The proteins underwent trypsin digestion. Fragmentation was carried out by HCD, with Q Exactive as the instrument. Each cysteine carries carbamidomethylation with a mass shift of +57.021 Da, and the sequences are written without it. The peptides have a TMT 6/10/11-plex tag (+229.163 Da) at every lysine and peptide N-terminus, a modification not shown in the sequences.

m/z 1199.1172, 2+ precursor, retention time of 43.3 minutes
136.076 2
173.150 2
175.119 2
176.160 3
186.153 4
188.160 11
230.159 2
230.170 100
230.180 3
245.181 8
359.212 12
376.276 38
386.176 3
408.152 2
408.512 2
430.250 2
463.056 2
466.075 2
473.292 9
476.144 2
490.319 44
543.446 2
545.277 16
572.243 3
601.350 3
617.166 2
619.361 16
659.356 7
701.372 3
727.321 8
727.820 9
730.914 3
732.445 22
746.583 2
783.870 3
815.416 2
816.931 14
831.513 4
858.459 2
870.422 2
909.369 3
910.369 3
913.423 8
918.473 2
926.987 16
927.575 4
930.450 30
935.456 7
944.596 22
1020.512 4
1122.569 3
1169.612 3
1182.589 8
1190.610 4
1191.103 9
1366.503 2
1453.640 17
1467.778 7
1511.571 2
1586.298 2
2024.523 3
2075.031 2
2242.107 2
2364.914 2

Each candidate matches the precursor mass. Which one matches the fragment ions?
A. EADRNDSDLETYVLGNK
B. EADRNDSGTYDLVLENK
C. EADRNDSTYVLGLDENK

The peptide is EADRNDSGTYDLVLENK (B). Series b and y, matched ions: 10 for A, 17 for B and 11 for C.

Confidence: very high
Peak assignments: 376.276 = y(1)+ +K | 490.319 = y(2)+ +N | 619.361 = y(3)+ +E | 732.445 = y(4)+ +L | 831.513 = y(5)+ +V | 944.596 = y(6)+ +L | 1467.778 = y(11)+ | 926.987 = y(14)++ +RND | 359.212 = b(1)+ +E | 430.250 = b(2)+ +A | 545.277 = b(3)+ +D | 701.372 = b(4)+ +R | 815.416 = b(5)+ +N | 930.450 = b(6)+ +D | 1453.640 = b(11)+ | 727.321 = b(11)++ | 783.870 = b(12)++ +L | 473.292 = y(2)-NH3+ | 601.350 = y(3)-H2O+ | 927.575 = y(6)-NH3+ | 918.473 = y(14)-NH3++ | 913.423 = b(6)-NH3+ | 1190.610 = precursor-NH3++ | 386.176 = int(DRN) | 136.076 = immonium Y | 230.170 = intact tag | 727.820 = b(11)++ isotope | 1191.103 = precursor-NH3++ isotope